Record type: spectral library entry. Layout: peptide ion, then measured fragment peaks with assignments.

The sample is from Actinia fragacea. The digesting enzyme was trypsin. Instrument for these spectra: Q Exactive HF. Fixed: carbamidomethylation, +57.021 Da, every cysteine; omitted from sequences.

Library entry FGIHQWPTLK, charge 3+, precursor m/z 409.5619
m/z:103.0544 intensity:4
m/z:110.0712 intensity:30 label:imm H
m/z:120.0806 intensity:100 label:imm F
m/z:129.1018 intensity:29 label:y1-H2O
m/z:130.0648 intensity:8
m/z:130.0859 intensity:14 label:y1-NH3
m/z:132.0805 intensity:10
m/z:133.0429 intensity:3
m/z:136.0753 intensity:11
m/z:143.0446 intensity:10
m/z:143.1174 intensity:5
m/z:147.1122 intensity:22 label:y1
m/z:158.0918 intensity:3
m/z:159.0912 intensity:10 label:imm W
m/z:159.1123 intensity:3
m/z:173.1278 intensity:24
m/z:175.1183 intensity:24
m/z:177.1017 intensity:8 label:a2
m/z:183.1485 intensity:6
m/z:185.0914 intensity:3
m/z:185.1640 intensity:11
m/z:187.0859 intensity:8 label:b2-H2O
m/z:199.1065 intensity:3
m/z:199.1797 intensity:4
m/z:201.1218 intensity:8
m/z:213.0859 intensity:5
m/z:213.1589 intensity:12
m/z:226.1177 intensity:5
m/z:232.1109 intensity:4
m/z:244.1288 intensity:3
m/z:260.1962 intensity:11 label:y2
m/z:266.1235 intensity:4
m/z:273.1187 intensity:5
m/z:274.1176 intensity:37
m/z:284.1020 intensity:6
m/z:284.1708 intensity:3
m/z:290.1445 intensity:3
m/z:290.1606 intensity:4
m/z:302.1124 intensity:16
m/z:308.1706 intensity:6 label:internal GIH
m/z:326.1700 intensity:3
m/z:326.2425 intensity:4
m/z:361.2417 intensity:4 label:y3
m/z:364.1630 intensity:6
m/z:398.6731 intensity:3
m/z:403.2282 intensity:26
m/z:436.2285 intensity:5 label:internal GIHQ
m/z:437.7284 intensity:3
m/z:455.2494 intensity:9 label:y7++
m/z:457.2348 intensity:4
m/z:458.2965 intensity:11 label:y4
m/z:516.3119 intensity:46
m/z:540.2949 intensity:13
m/z:556.7883 intensity:5
m/z:559.3582 intensity:3
m/z:576.2418 intensity:5
m/z:619.3528 intensity:5
m/z:622.3062 intensity:3
m/z:644.3757 intensity:7 label:y5
m/z:669.3326 intensity:12
m/z:706.3771 intensity:4
m/z:755.4051 intensity:3 label:y6-NH3
m/z:797.4267 intensity:5
m/z:912.4535 intensity:11
Confidence in the match: very strong

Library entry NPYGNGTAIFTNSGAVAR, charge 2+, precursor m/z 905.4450
m/z:129.1021 intensity:4
m/z:136.0753 intensity:51 label:imm Y
m/z:175.1180 intensity:16 label:y1
m/z:184.1075 intensity:15 label:a2
m/z:195.0759 intensity:5 label:b2-NH3
m/z:211.1852 intensity:13
m/z:212.1027 intensity:18 label:b2
m/z:216.0967 intensity:5 label:internal TN
m/z:233.1279 intensity:11 label:internal PY-CO
m/z:246.1562 intensity:5 label:y2
m/z:261.1224 intensity:7 label:internal PY
m/z:271.1067 intensity:6
m/z:316.1280 intensity:10
m/z:318.1432 intensity:5 label:internal PYG
m/z:341.1116 intensity:4
m/z:345.2235 intensity:6 label:y3
m/z:357.1547 intensity:29 label:b3-H2O
m/z:358.1378 intensity:25 label:b3-NH3
m/z:375.1648 intensity:30 label:b3
m/z:383.4324 intensity:4
m/z:404.1909 intensity:5 label:a4
m/z:415.1591 intensity:11 label:b4-NH3
m/z:419.1914 intensity:5
m/z:432.1860 intensity:12 label:b4
m/z:473.2804 intensity:6 label:y5
m/z:490.2075 intensity:4
m/z:500.2557 intensity:7
m/z:512.1733 intensity:5
m/z:529.2021 intensity:7 label:b5-NH3
m/z:546.2281 intensity:8 label:b5
m/z:560.3138 intensity:7 label:y6
m/z:571.3091 intensity:5
m/z:586.2218 intensity:5 label:b6-NH3
m/z:603.2488 intensity:4 label:b6
m/z:626.2589 intensity:5
m/z:669.2606 intensity:5
m/z:674.3522 intensity:15 label:y7
m/z:687.2703 intensity:6 label:b7-NH3
m/z:740.2943 intensity:7
m/z:775.3398 intensity:5 label:b8
m/z:775.4037 intensity:29 label:y8
m/z:830.9045 intensity:4
m/z:839.4182 intensity:4 label:y17-H2O++
m/z:840.4094 intensity:6
m/z:842.4100 intensity:4
m/z:848.4180 intensity:5 label:y17++
m/z:848.9216 intensity:12
m/z:887.9332 intensity:4
m/z:888.4169 intensity:11 label:b9
m/z:896.4354 intensity:9 label:p-H2O++
m/z:899.4260 intensity:9
m/z:922.4702 intensity:100 label:y9
m/z:961.5262 intensity:8
m/z:1035.5557 intensity:38 label:y10
m/z:1106.5913 intensity:38 label:y11
m/z:1207.6400 intensity:18 label:y12
m/z:1246.6438 intensity:4 label:y13-H2O
m/z:1264.6630 intensity:28 label:y13
m/z:1378.7059 intensity:22 label:y14
m/z:1418.7017 intensity:7 label:y15-NH3
m/z:1419.6997 intensity:7 label:y15-NH3 isotope
m/z:1435.7263 intensity:48 label:y15
m/z:1436.7252 intensity:50 label:y15 isotope
m/z:1598.7742 intensity:12 label:y16
Confidence in the match: very strong

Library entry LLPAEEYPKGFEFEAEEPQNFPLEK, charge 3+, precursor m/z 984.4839
m/z:102.0550 intensity:8 label:imm E
m/z:120.0805 intensity:16 label:imm F
m/z:129.1019 intensity:6 label:y1-H2O
m/z:136.0753 intensity:8 label:imm Y
m/z:141.1017 intensity:11 label:internal PA-CO
m/z:147.1123 intensity:8 label:y1
m/z:169.0966 intensity:21 label:internal PA
m/z:199.1799 intensity:35 label:a2
m/z:201.0863 intensity:7 label:internal AE
m/z:210.2206 intensity:7
m/z:226.1181 intensity:7 label:internal PQ
m/z:226.1542 intensity:5 label:internal PK
m/z:227.1748 intensity:13 label:b2
m/z:258.1437 intensity:6 label:y2-H2O
m/z:259.0913 intensity:6 label:internal EE
m/z:276.1541 intensity:9 label:y2
m/z:277.1172 intensity:6 label:internal FE
m/z:298.1384 intensity:18 label:internal PAE
m/z:330.1277 intensity:7 label:internal AEE
m/z:340.1603 intensity:11 label:internal PQN
m/z:340.1850 intensity:8 label:internal PLE
m/z:427.1808 intensity:23 label:internal PAEE
m/z:486.2903 intensity:72 label:y4
m/z:486.7592 intensity:40 label:y8++
m/z:487.2268 intensity:7 label:internal PQNF
m/z:559.2834 intensity:5 label:internal PKGFE
m/z:562.2495 intensity:10
m/z:572.2290 intensity:4
m/z:590.2435 intensity:30 label:internal PAEEY
m/z:633.3572 intensity:12 label:y5
m/z:706.3538 intensity:8 label:internal PKGFEF
m/z:712.8175 intensity:10
m/z:747.4007 intensity:13 label:y6
m/z:748.3350 intensity:13
m/z:812.8574 intensity:11
m/z:826.3995 intensity:6
m/z:835.3956 intensity:12
m/z:875.4588 intensity:7 label:y7
m/z:877.3815 intensity:7
m/z:906.4327 intensity:13
m/z:911.4276 intensity:4
m/z:920.3865 intensity:18
m/z:955.4865 intensity:5 label:y8-NH3
m/z:972.5114 intensity:100 label:y8
m/z:1035.4739 intensity:8
m/z:1064.4200 intensity:5
m/z:1068.5125 intensity:9 label:y18++
m/z:1077.4734 intensity:5
m/z:1083.5426 intensity:6 label:y9-H2O
m/z:1101.5529 intensity:17 label:y9
m/z:1148.5255 intensity:7
m/z:1150.0449 intensity:4 label:y19++
m/z:1164.5198 intensity:13
m/z:1230.5981 intensity:12 label:y10
m/z:1295.5970 intensity:7
m/z:1301.6334 intensity:14 label:y11
m/z:1315.1185 intensity:7
m/z:1327.5778 intensity:6
m/z:1363.1318 intensity:12 label:y23++
m/z:1424.6277 intensity:7
m/z:1430.6688 intensity:5 label:y12
m/z:1495.6888 intensity:5
m/z:1624.7076 intensity:4
m/z:1753.7546 intensity:8
Confidence in the match: very strong

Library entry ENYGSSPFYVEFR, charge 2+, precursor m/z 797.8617
m/z:101.0710 intensity:5
m/z:102.0550 intensity:9 label:a1
m/z:104.0528 intensity:4
m/z:110.0712 intensity:6
m/z:120.0806 intensity:19 label:imm F
m/z:129.1018 intensity:11
m/z:130.0648 intensity:5
m/z:133.0427 intensity:3
m/z:136.0753 intensity:56 label:imm Y
m/z:143.1176 intensity:3
m/z:147.1124 intensity:6
m/z:157.0604 intensity:5
m/z:159.0911 intensity:7
m/z:173.1278 intensity:5
m/z:175.1183 intensity:13 label:y1
m/z:185.1281 intensity:3
m/z:198.0869 intensity:3
m/z:199.0713 intensity:7
m/z:201.1227 intensity:6
m/z:209.0545 intensity:3
m/z:211.1176 intensity:6
m/z:215.1383 intensity:3
m/z:216.0973 intensity:7 label:a2
m/z:217.1330 intensity:4 label:internal PF-CO
m/z:221.0922 intensity:5 label:internal YG
m/z:226.0814 intensity:21 label:b2-H2O
m/z:227.0652 intensity:4 label:b2-NH3
m/z:230.1130 intensity:4
m/z:233.1641 intensity:7
m/z:244.0920 intensity:36 label:b2
m/z:245.1286 intensity:5 label:internal PF
m/z:250.1177 intensity:4 label:internal NY-CO
m/z:261.1591 intensity:4
m/z:268.1647 intensity:6
m/z:278.1122 intensity:3 label:internal NY
m/z:290.1131 intensity:4
m/z:322.1864 intensity:22 label:y2
m/z:344.1232 intensity:6
m/z:361.1493 intensity:12
m/z:363.1295 intensity:5
m/z:389.1442 intensity:13 label:b3-H2O
m/z:390.1272 intensity:4 label:b3-NH3
m/z:408.1903 intensity:4 label:internal PFY
m/z:446.1649 intensity:13 label:b4-H2O
m/z:451.2283 intensity:14 label:y3
m/z:479.2418 intensity:8 label:y7++
m/z:550.2963 intensity:17 label:y4
m/z:571.3533 intensity:5
m/z:599.3193 intensity:4
m/z:713.3577 intensity:18 label:y5
m/z:860.4277 intensity:11 label:y6
m/z:908.4655 intensity:11
m/z:940.4495 intensity:3 label:y7-NH3
m/z:944.4579 intensity:4
m/z:945.5443 intensity:4
m/z:957.4790 intensity:100 label:y7
m/z:1044.5116 intensity:34 label:y8
m/z:1060.5760 intensity:7
m/z:1095.5189 intensity:5
m/z:1131.5430 intensity:26 label:y9
m/z:1170.5417 intensity:4
m/z:1188.5647 intensity:57 label:y10
m/z:1197.6299 intensity:7
m/z:1351.6290 intensity:22 label:y11
Confidence in the match: very strong

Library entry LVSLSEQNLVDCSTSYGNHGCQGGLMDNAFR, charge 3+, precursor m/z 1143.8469
m/z:173.1282 intensity:16 label:internal SL-CO
m/z:175.1185 intensity:20 label:y1
m/z:185.1642 intensity:73 label:a2
m/z:201.1228 intensity:18 label:internal SL
m/z:211.1431 intensity:12
m/z:213.1590 intensity:53 label:b2
m/z:282.1801 intensity:44 label:b3-H2O
m/z:288.1537 intensity:12 label:internal SLS
m/z:300.1908 intensity:48 label:b3
m/z:345.1389 intensity:12 label:internal SEQ
m/z:358.2106 intensity:30
m/z:395.2644 intensity:17 label:b4-H2O
m/z:420.2256 intensity:15
m/z:443.3010 intensity:12
m/z:487.2531 intensity:14
m/z:507.2655 intensity:55 label:y4
m/z:600.3357 intensity:14
m/z:622.2886 intensity:11 label:y5
m/z:752.3729 intensity:19
m/z:817.8492 intensity:17
m/z:871.4471 intensity:11 label:b8
m/z:899.3846 intensity:12
m/z:942.3939 intensity:13 label:y17++
m/z:942.8947 intensity:18 label:y17++ isotope
m/z:965.4514 intensity:13
m/z:980.4590 intensity:19 label:y9
m/z:993.4159 intensity:11
m/z:996.4575 intensity:11
m/z:1036.4418 intensity:12 label:y19++
m/z:1038.9832 intensity:11
m/z:1065.4889 intensity:10
m/z:1087.5148 intensity:32
m/z:1108.4402 intensity:10
m/z:1116.4495 intensity:35 label:y20++
m/z:1135.0500 intensity:19
m/z:1165.4547 intensity:14 label:y21-NH3++
m/z:1173.9642 intensity:48 label:y21++
m/z:1174.4652 intensity:100 label:y21++ isotope
m/z:1223.4939 intensity:43 label:y22++
m/z:1223.9988 intensity:81 label:y22++ isotope
m/z:1280.0453 intensity:17 label:y23++
m/z:1280.5420 intensity:35 label:y23++ isotope
m/z:1325.5695 intensity:28 label:y12
m/z:1328.5621 intensity:12 label:y24-NH3++
m/z:1337.0638 intensity:18 label:y24++
m/z:1337.5620 intensity:53 label:y24++ isotope
m/z:1392.5835 intensity:14 label:y25-NH3++
m/z:1393.0817 intensity:36 label:y25-NH3++ isotope
m/z:1394.6895 intensity:12
m/z:1395.6730 intensity:24
m/z:1401.5918 intensity:20
m/z:1462.6226 intensity:10 label:y13
m/z:1463.6157 intensity:11 label:y13 isotope
m/z:1466.1130 intensity:24
m/z:1500.6177 intensity:14 label:y27-NH3++
m/z:1509.1387 intensity:16 label:y27++
m/z:1509.6288 intensity:54 label:y27++ isotope
m/z:1524.7167 intensity:11
m/z:1535.7343 intensity:15
m/z:1609.6854 intensity:31
m/z:1633.6898 intensity:13 label:y15
m/z:1634.6954 intensity:17 label:y15 isotope
m/z:1687.7828 intensity:19
m/z:1816.8077 intensity:13
Confidence in the match: very strong

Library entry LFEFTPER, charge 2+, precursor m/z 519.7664
m/z:101.0710 intensity:2
m/z:102.0549 intensity:5 label:imm E
m/z:110.0712 intensity:5
m/z:120.0806 intensity:90 label:imm F
m/z:127.0500 intensity:2
m/z:129.1019 intensity:6
m/z:130.0859 intensity:2
m/z:136.0752 intensity:24
m/z:144.0759 intensity:2
m/z:147.1125 intensity:4
m/z:158.0918 intensity:2 label:y1-NH3
m/z:159.0912 intensity:3
m/z:167.0546 intensity:6
m/z:172.0710 intensity:4
m/z:175.1184 intensity:23 label:y1
m/z:183.1484 intensity:2
m/z:193.0962 intensity:2
m/z:201.1100 intensity:2
m/z:202.0815 intensity:7
m/z:211.0386 intensity:2
m/z:221.1279 intensity:2 label:internal FT-CO
m/z:227.1014 intensity:3 label:internal PE
m/z:231.1122 intensity:2 label:internal FT-H2O
m/z:233.1640 intensity:88 label:a2
m/z:246.1549 intensity:2
m/z:249.1224 intensity:14 label:internal FT
m/z:261.1588 intensity:31 label:b2
m/z:274.1862 intensity:2
m/z:277.1172 intensity:14 label:internal FE
m/z:290.1126 intensity:3
m/z:299.0606 intensity:13
m/z:335.1341 intensity:2
m/z:341.1809 intensity:2
m/z:344.9752 intensity:2
m/z:345.2235 intensity:2
m/z:359.0261 intensity:2
m/z:360.1541 intensity:3
m/z:371.6778 intensity:2
m/z:384.1859 intensity:18 label:y3-NH3
m/z:390.2002 intensity:5 label:b3
m/z:401.2126 intensity:22 label:y3
m/z:415.0352 intensity:2
m/z:458.2337 intensity:4
m/z:460.2648 intensity:3
m/z:461.2670 intensity:4
m/z:485.2293 intensity:2 label:y4-NH3
m/z:502.2597 intensity:19 label:y4
m/z:573.3484 intensity:4
m/z:574.3517 intensity:5
m/z:605.3019 intensity:2
m/z:631.3177 intensity:5 label:y5-H2O
m/z:649.3276 intensity:57 label:y5
m/z:685.3828 intensity:2
m/z:702.3904 intensity:4
m/z:703.3928 intensity:8
m/z:723.4736 intensity:4
m/z:734.3428 intensity:4
m/z:760.3583 intensity:12 label:y6-H2O
m/z:778.3691 intensity:100 label:y6
m/z:792.4315 intensity:2
m/z:866.4521 intensity:3
m/z:923.4789 intensity:2
m/z:925.4366 intensity:28 label:y7
m/z:933.4601 intensity:4
Confidence in the match: very strong